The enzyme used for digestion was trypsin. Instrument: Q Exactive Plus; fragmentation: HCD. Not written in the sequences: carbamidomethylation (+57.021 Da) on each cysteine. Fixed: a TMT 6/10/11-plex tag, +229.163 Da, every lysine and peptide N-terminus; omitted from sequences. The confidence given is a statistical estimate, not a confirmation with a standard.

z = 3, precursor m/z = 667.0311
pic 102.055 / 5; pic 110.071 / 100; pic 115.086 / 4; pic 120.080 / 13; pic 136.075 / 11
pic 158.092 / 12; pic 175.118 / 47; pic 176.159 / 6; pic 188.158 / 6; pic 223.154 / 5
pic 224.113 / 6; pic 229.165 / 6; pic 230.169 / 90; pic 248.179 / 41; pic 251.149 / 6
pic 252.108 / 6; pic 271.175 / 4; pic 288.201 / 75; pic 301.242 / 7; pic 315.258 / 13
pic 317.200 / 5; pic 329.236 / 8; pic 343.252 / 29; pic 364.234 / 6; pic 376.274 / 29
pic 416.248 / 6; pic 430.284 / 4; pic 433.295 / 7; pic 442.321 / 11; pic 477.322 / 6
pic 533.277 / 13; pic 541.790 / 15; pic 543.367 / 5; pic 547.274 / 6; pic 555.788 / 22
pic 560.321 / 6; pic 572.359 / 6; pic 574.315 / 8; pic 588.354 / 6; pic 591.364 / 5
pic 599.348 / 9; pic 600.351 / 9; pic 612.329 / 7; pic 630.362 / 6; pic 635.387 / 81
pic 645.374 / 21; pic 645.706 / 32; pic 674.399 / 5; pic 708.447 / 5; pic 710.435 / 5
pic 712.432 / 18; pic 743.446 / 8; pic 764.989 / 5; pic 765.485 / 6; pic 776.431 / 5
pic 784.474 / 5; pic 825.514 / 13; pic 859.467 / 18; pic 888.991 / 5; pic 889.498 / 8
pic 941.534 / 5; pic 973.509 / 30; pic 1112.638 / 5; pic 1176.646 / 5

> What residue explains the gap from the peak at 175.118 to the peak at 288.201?
Here the gap is 113.083, a match for leucine or isoleucine (L/I) with its residue mass of 113.084.

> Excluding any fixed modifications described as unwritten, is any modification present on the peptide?
Yes - oxidation on M13.

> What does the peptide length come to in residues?
Its length is 16 residues.

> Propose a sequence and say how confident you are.
IVTGGSDNHLILM(+15.99)DLR [0.99]

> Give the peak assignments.
175.118 → y1
288.201 → y2
776.431 → y6
343.252 → b1
442.321 → b2
543.367 → b3
859.467 → b7
973.509 → b8
555.788 → b9++
612.329 → b10++
158.092 → y1-NH3
271.175 → y2-NH3
599.348 → y5-CH4SO
712.432 → y6-CH4SO
825.514 → y7-CH4SO
547.274 → b9-NH3++
315.258 → a1
364.234 → internal HLI
110.071 → imm. H
230.169 → tag ion

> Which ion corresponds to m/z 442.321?
m/z 442.321 = b2; the first 2 residues (IV), charge 1+.